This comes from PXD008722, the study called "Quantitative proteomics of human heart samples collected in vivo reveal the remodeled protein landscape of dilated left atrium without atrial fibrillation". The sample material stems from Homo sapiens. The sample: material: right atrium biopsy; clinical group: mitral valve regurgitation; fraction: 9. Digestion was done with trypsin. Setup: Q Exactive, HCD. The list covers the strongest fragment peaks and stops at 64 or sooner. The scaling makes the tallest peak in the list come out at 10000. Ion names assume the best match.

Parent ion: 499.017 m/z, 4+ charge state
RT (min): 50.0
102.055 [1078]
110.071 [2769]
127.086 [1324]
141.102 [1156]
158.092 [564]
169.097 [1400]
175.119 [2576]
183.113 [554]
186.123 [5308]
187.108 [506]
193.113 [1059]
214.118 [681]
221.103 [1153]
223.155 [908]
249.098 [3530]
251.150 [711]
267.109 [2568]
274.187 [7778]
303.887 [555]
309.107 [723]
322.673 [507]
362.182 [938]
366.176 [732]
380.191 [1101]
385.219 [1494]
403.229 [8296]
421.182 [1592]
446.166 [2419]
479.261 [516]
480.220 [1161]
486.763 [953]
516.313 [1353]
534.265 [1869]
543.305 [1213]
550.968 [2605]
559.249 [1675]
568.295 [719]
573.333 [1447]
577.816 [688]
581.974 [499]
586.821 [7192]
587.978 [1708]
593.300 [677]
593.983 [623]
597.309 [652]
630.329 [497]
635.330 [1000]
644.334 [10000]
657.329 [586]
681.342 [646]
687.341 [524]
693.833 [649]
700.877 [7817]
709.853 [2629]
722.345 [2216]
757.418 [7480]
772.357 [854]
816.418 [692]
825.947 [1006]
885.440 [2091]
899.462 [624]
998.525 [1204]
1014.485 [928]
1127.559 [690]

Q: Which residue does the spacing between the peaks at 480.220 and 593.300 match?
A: The gap comes to 113.080. The residue that fits is leucine or isoleucine (L/I), residue mass 113.084.

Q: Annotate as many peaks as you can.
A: 644.334: y(11)++ | 403.229: y(3) | 700.877: y(12)++ | 274.187: y(2) | 757.418: y(13)++ | 586.821: y(10)++ | 186.123: a(2) | 249.098: int. EH-H2O | 110.071: imm H | 550.968: y(14)+++ | 175.119: y(1) | 267.109: int. EH | 385.219: y(3)-H2O | 573.333: y(5) | 516.313: y(4) | 543.305: y(9)++ | 480.220: b(4) | 380.191: int. EHI | 102.055: imm E | 193.113: y(3)-H2O++ | 825.947: y(14)++ | 635.330: y(11)-H2O++ | 486.763: y(8)++ | 362.182: int. EHI-H2O | 223.155: int. HI-CO | 366.176: int. VEH | 251.150: int. HI | 816.418: y(7) | 577.816: y(10)-H2O++ | 214.118: b(2) | 593.300: b(5) | 593.983: y(15)+++ | 158.092: y(1)-NH3 | 479.261: int. VEHI

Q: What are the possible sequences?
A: NVEHIIDSLRNEGIEVR
ID confidence: confident
Other candidates: none close

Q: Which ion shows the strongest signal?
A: For m/z 644.334, the assignment is y(11)++: the last 11 residues (DSLRNEGIEVR), charge 2+.

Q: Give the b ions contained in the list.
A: b2, b4 and b5.

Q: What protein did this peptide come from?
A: NAD kinase 2, mitochondrial (NADK2, Q4G0N4), residues 121 to 137.

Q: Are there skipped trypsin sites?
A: No cut occurred after R10, so the count is 1.